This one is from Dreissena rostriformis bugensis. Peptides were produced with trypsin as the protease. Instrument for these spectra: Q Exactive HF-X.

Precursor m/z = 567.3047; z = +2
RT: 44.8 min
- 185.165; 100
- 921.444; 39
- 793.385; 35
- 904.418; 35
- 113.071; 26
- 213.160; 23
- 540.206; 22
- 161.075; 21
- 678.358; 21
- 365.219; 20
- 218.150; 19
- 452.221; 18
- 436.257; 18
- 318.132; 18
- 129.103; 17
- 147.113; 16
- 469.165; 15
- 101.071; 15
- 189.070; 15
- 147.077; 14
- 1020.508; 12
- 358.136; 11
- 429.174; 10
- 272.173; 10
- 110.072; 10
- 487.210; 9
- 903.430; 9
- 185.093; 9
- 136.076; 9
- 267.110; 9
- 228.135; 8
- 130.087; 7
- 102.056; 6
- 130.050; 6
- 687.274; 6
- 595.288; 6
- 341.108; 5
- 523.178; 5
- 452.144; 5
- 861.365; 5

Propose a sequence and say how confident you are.
* IVQDNQAFAK 0.90

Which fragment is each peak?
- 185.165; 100 a2
- 921.444; 39 y8
- 793.385; 35 y7
- 904.418; 35 y8-NH3
- 113.071; 26 ?
- 213.160; 23 b2
- 540.206; 22 ?
- 161.075; 21 ?
- 678.358; 21 y6
- 365.219; 20 y3
- 218.150; 19 y2
- 452.221; 18 y8-H2O(2+)
- 436.257; 18 y4
- 318.132; 18 ?
- 129.103; 17 y1-H2O
- 147.113; 16 y1
- 469.165; 15 ?
- 101.071; 15 immonium Q
- 189.070; 15 ?
- 147.077; 14 ?
- 1020.508; 12 y9
- 358.136; 11 int QDN
- 429.174; 10 int DNQA
- 272.173; 10 ?
- 110.072; 10 ?
- 487.210; 9 ?
- 903.430; 9 y8-H2O
- 185.093; 9 ?
- 136.076; 9 ?
- 267.110; 9 ?
- 228.135; 8 int VQ
- 130.087; 7 y1-NH3
- 102.056; 6 ?
- 130.050; 6 ?
- 687.274; 6 ?
- 595.288; 6 ?
- 341.108; 5 ?
- 523.178; 5 ?
- 452.144; 5 ?
- 861.365; 5 ?